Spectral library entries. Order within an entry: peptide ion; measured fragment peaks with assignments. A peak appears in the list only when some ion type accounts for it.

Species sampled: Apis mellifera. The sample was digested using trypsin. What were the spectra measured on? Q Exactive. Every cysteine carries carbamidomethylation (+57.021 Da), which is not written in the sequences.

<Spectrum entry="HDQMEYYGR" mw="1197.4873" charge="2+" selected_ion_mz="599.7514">
<MZ>110.071 136.075 175.119 232.140 253.092 558.264 818.351 928.391 946.397 1061.423</MZ>
<rel>1.00 0.61 0.55 0.12 0.27 0.09 0.12 0.20 0.44 0.58</rel>
<annotation>"imm(H)" "imm(Y)" "y1" "y2" "b2" "y4" "y6" "y7-H2O" "y7" "y8"</annotation>
</Spectrum>
ID confidence: very high

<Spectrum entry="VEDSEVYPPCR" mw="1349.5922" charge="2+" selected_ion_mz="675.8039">
<MZ>136.076 175.119 199.071 201.123 203.066 217.082 227.065 229.118 235.142 245.077 263.138 314.098 316.150 332.107 344.146 413.165 415.172 431.175 432.202 512.229 529.255 542.208 560.219 692.318 791.386 920.426 1007.461 1122.485</MZ>
<rel>0.06 0.14 0.04 0.22 0.04 0.08 0.03 0.19 0.05 0.03 0.03 0.12 0.06 0.10 0.08 0.04 0.04 0.07 0.10 0.25 1.00 0.05 0.05 0.71 0.50 0.13 0.26 0.51</rel>
<annotation>"imm(Y)" "y1" "int. SE-H2O" "a2" "int. DS" "int. SE" "int. ED-H2O" "b2" "int. VY-CO" "int. ED" "int. VY" "int. EDS-H2O" "a3" "int. EDS" "b3" "b4-H2O" "y3-NH3" "b4" "y3" "y4-NH3" "y4" "b5-H2O" "b5" "y5" "y6" "y7" "y8" "y9"</annotation>
</Spectrum>
ID confidence: very high

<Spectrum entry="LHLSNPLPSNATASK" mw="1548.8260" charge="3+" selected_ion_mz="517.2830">
<MZ>110.071 129.102 130.086 147.113 183.149 211.143 223.155 234.145 251.150 281.123 299.135 305.181 315.164 331.684 364.233 370.171 388.202 406.229 433.254 451.266 452.225 471.220 477.263 537.315 542.252 547.298 565.309 591.305 662.363 678.341 757.383 775.393</MZ>
<rel>0.04 0.09 0.03 0.05 0.05 0.01 0.01 0.03 0.21 0.03 0.07 0.04 0.02 0.03 0.15 0.07 0.01 0.07 0.01 0.03 0.05 0.04 0.04 0.08 0.02 0.45 1.00 0.05 0.04 0.09 0.08 0.81</rel>
<annotation>"imm(H)" "y1-H2O" "y1-NH3" "y1" "int. PL-CO" "int. PL" "a2" "y2" "b2" "int. SNP-H2O" "int. SNP" "y3" "int. LSN" "b6(2+)" "b3" "int. PSNA" "y8(2+)" "y4" "b4-H2O" "b4" "int. HLSN" "int. PSNAT" "y5" "a5" "int. PSNATA" "b5-H2O" "b5" "y6" "b6" "y7" "y8-H2O" "y8"</annotation>
</Spectrum>
ID confidence: very high

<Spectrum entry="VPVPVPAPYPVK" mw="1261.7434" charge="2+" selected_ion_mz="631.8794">
<MZ>129.103 130.086 136.076 141.102 147.113 169.097 169.134 197.128 246.181 261.123 294.181 296.194 343.233 386.226 393.249 429.213 457.244 506.303 603.350 625.336 674.390 771.439 870.502 920.524 967.558</MZ>
<rel>0.19 0.11 0.07 0.04 0.13 0.05 0.88 0.65 0.02 0.02 0.04 0.08 0.25 0.09 0.04 0.07 0.05 0.04 0.43 0.13 0.04 1.00 0.06 0.02 0.74</rel>
<annotation>"y1-H2O" "y1-NH3" "imm(Y)" "int. PA-CO" "y1" "int. PA" "a2" "b2" "y2" "int. PY" "int. PVP" "b3" "y3" "y7(2+)" "b4" "int. PAPY" "int. PYPV" "y4" "y5" "int. PVPAPY" "y6" "y7" "y8" "b9" "y9"</annotation>
</Spectrum>
ID confidence: very high

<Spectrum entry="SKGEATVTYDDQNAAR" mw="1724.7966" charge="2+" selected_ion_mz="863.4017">
<MZ>175.119 559.297 574.293 674.325 789.356 952.413 1053.458 1152.521 1253.574 1324.618 1493.679 1510.675</MZ>
<rel>0.42 0.22 0.06 0.35 0.24 0.31 1.00 0.35 0.63 0.44 0.08 0.77</rel>
<annotation>"y1" "y5" "b6" "y6" "y7" "y8" "y9" "y10" "y11" "y12" "y14-NH3" "y14"</annotation>
</Spectrum>
ID confidence: high